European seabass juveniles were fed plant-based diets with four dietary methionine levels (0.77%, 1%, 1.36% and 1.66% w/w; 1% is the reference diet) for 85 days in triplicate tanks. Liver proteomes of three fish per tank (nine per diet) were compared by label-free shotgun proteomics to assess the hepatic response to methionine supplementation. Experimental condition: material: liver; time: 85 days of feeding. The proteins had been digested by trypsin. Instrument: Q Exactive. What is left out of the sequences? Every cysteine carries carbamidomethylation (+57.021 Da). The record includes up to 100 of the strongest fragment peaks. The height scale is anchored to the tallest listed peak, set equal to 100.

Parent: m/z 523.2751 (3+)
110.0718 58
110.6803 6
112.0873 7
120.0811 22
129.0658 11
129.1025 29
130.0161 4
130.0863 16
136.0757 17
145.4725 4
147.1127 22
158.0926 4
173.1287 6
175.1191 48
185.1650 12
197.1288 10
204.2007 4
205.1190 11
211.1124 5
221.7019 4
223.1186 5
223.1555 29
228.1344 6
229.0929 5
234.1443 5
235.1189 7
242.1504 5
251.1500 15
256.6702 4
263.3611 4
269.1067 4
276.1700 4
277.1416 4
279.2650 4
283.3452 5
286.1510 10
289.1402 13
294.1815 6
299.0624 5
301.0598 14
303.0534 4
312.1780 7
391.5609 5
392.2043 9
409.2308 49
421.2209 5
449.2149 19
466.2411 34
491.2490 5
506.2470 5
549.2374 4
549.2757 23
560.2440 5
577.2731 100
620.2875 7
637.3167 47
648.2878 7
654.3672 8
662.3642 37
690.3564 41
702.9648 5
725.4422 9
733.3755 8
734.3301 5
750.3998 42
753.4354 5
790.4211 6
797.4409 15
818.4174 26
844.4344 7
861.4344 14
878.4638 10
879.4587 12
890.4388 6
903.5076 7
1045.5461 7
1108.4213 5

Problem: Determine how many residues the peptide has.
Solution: A total of 12 residues.

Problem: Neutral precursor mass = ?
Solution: 1566.803 Da, calculated as (m/z − 1.00728) × 3.

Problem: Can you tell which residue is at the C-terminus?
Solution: The residue is arginine (R).

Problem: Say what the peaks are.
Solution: 110.0718 [Imm-H], 112.0873 [Imm-R-NH3], 136.0757 [Imm-Y], 158.0926 [y1-NH3], 175.1191 [y1], 205.1190 [y3²⁺], 228.1344 [int. LN], 229.0929 [int. NN], 235.1189 [int. PH], 242.1504 [int. QI], 286.1510 [b2], 289.1402 [b4²⁺], 312.1780 [y2], 392.2043 [y3-NH3], 409.2308 [y3], 421.2209 [a3], 449.2149 [b3], 506.2470 [y4-NH3], 549.2757 [a4], 560.2440 [b4-NH3], 577.2731 [b4], 620.2875 [y5-NH3], 637.3167 [y5], 662.3642 [a5], 690.3564 [b5], 733.3755 [y6-NH3], 750.3998 [y6], 790.4211 [a6], 818.4174 [b6], 861.4344 [y7-NH3], 878.4638 [y7], 1045.5461 [b8]

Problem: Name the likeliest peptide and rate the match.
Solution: REYQIQLNNPHR 0.99